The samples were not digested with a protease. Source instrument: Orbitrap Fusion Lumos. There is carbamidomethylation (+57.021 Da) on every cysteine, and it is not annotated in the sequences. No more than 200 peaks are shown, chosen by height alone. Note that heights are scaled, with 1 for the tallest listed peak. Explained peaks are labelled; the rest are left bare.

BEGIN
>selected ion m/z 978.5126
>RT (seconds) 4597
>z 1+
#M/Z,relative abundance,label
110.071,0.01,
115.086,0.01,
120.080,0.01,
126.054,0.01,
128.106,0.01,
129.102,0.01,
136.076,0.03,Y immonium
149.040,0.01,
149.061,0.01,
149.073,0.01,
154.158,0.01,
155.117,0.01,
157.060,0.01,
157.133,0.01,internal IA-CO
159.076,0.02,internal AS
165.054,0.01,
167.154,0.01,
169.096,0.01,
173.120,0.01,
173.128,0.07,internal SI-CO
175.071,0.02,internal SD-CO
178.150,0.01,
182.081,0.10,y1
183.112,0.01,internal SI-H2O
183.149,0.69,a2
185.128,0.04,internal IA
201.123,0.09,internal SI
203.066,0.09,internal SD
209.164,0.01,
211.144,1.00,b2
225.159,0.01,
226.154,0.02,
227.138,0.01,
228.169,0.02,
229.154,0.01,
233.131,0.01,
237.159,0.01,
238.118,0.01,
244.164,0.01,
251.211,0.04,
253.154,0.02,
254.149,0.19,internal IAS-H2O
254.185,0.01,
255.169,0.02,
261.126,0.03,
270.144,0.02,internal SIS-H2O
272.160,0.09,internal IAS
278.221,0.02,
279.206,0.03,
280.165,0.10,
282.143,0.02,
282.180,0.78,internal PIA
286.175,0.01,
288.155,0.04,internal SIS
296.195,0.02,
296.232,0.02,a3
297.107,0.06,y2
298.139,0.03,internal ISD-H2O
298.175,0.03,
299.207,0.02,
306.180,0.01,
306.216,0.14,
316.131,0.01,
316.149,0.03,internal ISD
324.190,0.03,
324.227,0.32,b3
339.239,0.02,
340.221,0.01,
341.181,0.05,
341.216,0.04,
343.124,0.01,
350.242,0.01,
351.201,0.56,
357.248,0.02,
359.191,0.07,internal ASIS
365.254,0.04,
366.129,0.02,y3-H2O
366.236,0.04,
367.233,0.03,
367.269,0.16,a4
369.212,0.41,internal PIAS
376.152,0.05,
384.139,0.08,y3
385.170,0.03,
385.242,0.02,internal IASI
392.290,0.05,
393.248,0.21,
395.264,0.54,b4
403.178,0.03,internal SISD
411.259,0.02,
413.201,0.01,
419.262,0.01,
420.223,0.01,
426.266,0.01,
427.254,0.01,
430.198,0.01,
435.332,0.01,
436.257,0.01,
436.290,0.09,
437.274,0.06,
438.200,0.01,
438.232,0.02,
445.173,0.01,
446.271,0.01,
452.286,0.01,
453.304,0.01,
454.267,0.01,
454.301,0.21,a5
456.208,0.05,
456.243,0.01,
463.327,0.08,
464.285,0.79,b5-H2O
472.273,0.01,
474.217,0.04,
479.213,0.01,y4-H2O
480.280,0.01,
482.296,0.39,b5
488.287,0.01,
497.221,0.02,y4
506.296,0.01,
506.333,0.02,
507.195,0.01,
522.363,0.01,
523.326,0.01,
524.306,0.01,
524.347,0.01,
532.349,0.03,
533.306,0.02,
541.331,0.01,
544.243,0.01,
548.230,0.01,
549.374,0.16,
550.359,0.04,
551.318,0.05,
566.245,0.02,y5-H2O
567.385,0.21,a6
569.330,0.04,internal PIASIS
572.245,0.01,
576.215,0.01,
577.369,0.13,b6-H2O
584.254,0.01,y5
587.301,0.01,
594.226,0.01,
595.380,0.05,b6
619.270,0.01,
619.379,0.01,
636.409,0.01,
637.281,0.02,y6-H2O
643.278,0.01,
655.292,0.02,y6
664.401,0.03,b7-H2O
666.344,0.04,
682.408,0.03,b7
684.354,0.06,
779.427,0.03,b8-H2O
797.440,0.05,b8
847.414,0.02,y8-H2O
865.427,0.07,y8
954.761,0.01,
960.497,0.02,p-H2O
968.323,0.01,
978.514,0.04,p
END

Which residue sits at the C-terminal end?
The residue is tyrosine (Y).

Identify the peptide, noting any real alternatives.
LPIASISDY (secure, 99%)

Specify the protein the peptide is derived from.
Zinc finger FYVE domain-containing protein 16 (ZFYVE16, Q7Z3T8, Homo sapiens), residues 990 to 998.

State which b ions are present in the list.
b2, b3, b4, b5, b6, b7 and b8.